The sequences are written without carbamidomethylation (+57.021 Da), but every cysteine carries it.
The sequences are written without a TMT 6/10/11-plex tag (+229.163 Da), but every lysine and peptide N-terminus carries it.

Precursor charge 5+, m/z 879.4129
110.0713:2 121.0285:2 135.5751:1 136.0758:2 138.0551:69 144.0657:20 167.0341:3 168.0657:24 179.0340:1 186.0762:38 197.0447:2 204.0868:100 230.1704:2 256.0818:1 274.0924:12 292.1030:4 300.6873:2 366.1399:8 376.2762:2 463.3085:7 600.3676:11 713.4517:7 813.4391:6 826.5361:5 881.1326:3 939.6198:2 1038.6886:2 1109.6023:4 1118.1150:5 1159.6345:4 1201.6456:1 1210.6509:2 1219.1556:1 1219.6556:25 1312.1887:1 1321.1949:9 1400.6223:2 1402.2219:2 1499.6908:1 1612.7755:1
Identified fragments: 204.0868: ox HexNAc; 138.0551: ox HexNAc fragment; 186.0762: ox HexNAc-H2O; 1219.6556: Y1²⁺; 168.0657: ox HexNAc-2H2O; 144.0657: ox HexNAc fragment; 274.0924: ox NeuAc-H2O; 600.3676: y3; 1321.1949: Y2²⁺; 366.1399: ox HexHexNAc; 463.3085: y2; 713.4517: y4; 813.4391: Y1³⁺; 1118.1150: Y0²⁺; 826.5361: y5; 292.1030: ox NeuAc; 881.1326: Y2³⁺; 1402.2219: Y3²⁺; 939.6198: y6; 376.2762: y1; 1038.6886: y7; 230.1704: cleaved tag; 300.6873: y3²⁺; 110.0713: Imm-H
Possible sequences:
1) FTCNQTTDVIIIHSK plus an N-glycan near 2158 Da; its composition is open | high, 90%

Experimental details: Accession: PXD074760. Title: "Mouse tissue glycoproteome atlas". The sample material stems from Mus musculus. For digestion, trypsin was used. MS2 spectra: HCD, acquired on Orbitrap Exploris 240.